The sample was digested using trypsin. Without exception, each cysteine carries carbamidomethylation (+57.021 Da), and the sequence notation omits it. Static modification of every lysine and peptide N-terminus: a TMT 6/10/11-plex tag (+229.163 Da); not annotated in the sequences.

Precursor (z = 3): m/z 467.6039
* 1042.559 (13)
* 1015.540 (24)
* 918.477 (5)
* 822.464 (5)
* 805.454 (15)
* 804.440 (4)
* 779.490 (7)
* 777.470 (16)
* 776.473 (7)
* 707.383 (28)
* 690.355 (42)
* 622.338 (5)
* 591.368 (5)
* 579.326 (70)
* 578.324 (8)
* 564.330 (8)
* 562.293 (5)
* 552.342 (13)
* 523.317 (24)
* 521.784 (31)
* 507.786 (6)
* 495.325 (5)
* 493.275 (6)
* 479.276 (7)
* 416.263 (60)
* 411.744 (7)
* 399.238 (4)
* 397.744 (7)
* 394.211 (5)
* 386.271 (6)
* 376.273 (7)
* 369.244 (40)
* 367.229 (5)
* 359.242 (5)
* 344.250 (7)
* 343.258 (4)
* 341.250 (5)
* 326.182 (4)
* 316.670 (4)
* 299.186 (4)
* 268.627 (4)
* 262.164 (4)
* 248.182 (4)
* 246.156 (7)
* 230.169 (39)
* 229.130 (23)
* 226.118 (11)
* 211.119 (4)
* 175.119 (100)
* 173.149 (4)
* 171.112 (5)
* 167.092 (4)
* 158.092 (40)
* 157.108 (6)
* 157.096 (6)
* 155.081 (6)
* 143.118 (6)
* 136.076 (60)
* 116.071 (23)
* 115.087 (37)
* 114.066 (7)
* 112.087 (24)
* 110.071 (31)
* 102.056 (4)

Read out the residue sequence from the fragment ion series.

Neutral precursor mass: 1399.790 Da, from m/z 467.6039 at charge 3+.

y ions read from the C-terminal end; the starting point is water plus a proton (19.018):
y1 175.119: +156.101 = R
y2 246.156: +71.037 = A
y3 359.242: +113.086 = L/I
y4 416.263: +57.021 = G
y5 579.326: +163.063 = Y
y6 707.383: +128.057 = Q
y7 804.440: +97.057 = P
y(n) 918.477: +114.037 = possibly N, or G + G
y(n) 1015.540: +97.063 = P
The last y ion falls 385.26 short of MH+, which corresponds to R with the terminal +229.16

b ladder, starting at 1.007 for a proton, read from the N-terminus:
b1 386.271: +385.264 = R with the terminal +229.16
b(n) 822.464: +436.193 = a gap, left open
b(n) 1042.559: +220.095 = possibly G + Y
The gap from the last b ion to the whole peptide (MH+, less water) is 340.23, which corresponds to a gap, left open

These steps get as far as RP<gap 114.037>PQYGLAR, leaving the gaps open. Leu and Ile weigh the same, so both are written L.

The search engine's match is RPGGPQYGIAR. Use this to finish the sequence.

- GG: calculated 114.043, observed 114.037
Peptide mass: 1399.789 Da (calculated).

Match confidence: firm
Peak labels:
y1: 175.119
y5: 579.326
y4: 416.263
immonium Y: 136.076
y6-NH3: 690.355
y1-NH3: 158.092
intact tag: 230.169
b8^2: 521.784
y6: 707.383
immonium R-NH3: 112.087
y10: 1015.540
b3-NH3: 523.317
y2-NH3: 229.130
b6-NH3: 805.454
b8: 1042.559
internal-PQ: 226.118
b9^2: 578.324
y2: 246.156
b6^2: 411.744
y1-H2O: 157.108
b7^2: 493.275
internal-GI-CO: 143.118
internal-PG: 155.081
b1: 386.271
y9: 918.477
y3: 359.242
y5-NH3: 562.293
b6: 822.464
y7-NH3^2: 394.211
internal-GI: 171.112
y7: 804.440
y4-NH3: 399.238
b4^2: 299.186
b3-NH3^2: 262.164